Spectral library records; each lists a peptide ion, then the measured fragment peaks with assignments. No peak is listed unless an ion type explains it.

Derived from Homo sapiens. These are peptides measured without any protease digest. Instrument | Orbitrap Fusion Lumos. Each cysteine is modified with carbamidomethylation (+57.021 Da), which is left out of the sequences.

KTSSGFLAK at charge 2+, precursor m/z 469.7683
(101.107, 2) a1
(129.102, 35) y1-H2O
(130.086, 5) y1-NH3
(147.113, 11) y1
(185.128, 2) internal LA
(200.138, 1) y2-H2O
(201.122, 1) y2-NH3
(212.138, 2) b2-H2O
(213.123, 2) b2-NH3
(218.150, 7) y2
(230.149, 1) b2
(331.233, 4) y3
(379.160, 1) internal SSGF
(460.762, 9) prec-H2O++
(461.255, 19) prec-NH3++
(478.298, 1) y4
(535.327, 3) y5
(590.289, 1) b6-H2O
(591.279, 1) b6-NH3
(608.303, 6) b6
(622.355, 6) y6
(691.375, 2) y7-H2O
(693.389, 1) a7
(703.376, 2) b7-H2O
(704.365, 1) b7-NH3
(709.386, 39) y7
(721.387, 7) b7
(764.431, 2) a8
(774.412, 4) b8-H2O
(792.423, 15) b8
(810.434, 67) y8
(938.528, 100) prec
Confidence in the match: 99%

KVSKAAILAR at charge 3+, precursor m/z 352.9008
(157.133, 27) internal AI-CO
(158.092, 5) y1-NH3
(175.119, 34) y1
(185.128, 9) internal AI
(198.123, 4) internal SK-H2O
(211.144, 6) b2-NH3
(216.134, 16) internal SK
(246.155, 32) y2
(249.157, 5) b5-NH3++
(284.676, 4) b6-NH3++
(315.202, 7) b3
(342.212, 9) y3-NH3
(359.239, 100) y3
(363.238, 6) y7-NH3++
(386.239, 8) internal VSKA
(443.297, 10) b4
(464.798, 6) y9++
(472.324, 47) y4
(496.323, 4) b5-H2O
(543.361, 52) y5
(585.369, 6) b6
(614.397, 72) y6
(742.493, 23) y7
(829.525, 26) y8
Confidence in the match: 99%